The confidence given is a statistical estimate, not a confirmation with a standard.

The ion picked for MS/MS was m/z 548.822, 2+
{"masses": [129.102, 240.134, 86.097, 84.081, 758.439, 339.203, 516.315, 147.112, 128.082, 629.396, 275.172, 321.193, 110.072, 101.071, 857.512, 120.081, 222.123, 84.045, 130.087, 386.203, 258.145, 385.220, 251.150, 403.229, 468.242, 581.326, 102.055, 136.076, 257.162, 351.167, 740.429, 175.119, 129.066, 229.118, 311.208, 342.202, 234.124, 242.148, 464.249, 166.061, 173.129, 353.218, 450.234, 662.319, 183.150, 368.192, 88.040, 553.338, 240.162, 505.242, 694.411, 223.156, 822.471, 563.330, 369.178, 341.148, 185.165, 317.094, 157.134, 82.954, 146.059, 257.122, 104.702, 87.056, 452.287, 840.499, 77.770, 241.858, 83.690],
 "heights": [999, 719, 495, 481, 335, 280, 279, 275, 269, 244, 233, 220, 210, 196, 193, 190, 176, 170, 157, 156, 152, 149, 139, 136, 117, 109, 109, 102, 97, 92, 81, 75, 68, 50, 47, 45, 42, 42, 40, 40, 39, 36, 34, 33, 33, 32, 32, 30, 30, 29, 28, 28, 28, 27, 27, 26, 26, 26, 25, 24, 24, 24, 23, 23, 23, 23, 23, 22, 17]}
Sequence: [-17.0265]-QKVELLQQK [0.99]
Molecular formula: C49H85N13O15; Intensity explained: 78%; Bond coverage: 7 of 8; Order not shown by the fragments: Q1-K2
Labelled peaks:
147.11  y(1)
275.17  y(2)
403.23  y(3)
516.32  y(4)
629.40  y(5)
758.44  y(6)
857.51  y(7)
240.13  b(2)
339.20  b(3)
468.24  b(4)
581.33  b(5)
694.41  b(6)
822.47  b(7)
129.10  y(1)-H2O
130.09  y(1)-NH3
257.16  y(2)-H2O
258.15  y(2)-NH3
385.22  y(3)-H2O
386.20  y(3)-NH3
740.43  y(6)-H2O
222.12  b(2)-H2O
321.19  b(3)-H2O
450.23  b(4)-H2O
84.05  a(1)
311.21  a(3)
229.12  int VE
242.15  int LQ
257.12  int QQ
342.20  int VEL
84.08  imm K-NH3
86.10  imm L/I
101.07  imm Q
102.06  imm E

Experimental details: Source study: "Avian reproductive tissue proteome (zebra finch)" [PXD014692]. The material is from Taeniopygia guttata. Experimental condition: run type: fraction series; extract: RIPA buffer protein extract, SDS-PAGE in-gel tryptic digest. Enzymatic digestion was performed using trypsin. Measured on Q Exactive (HCD).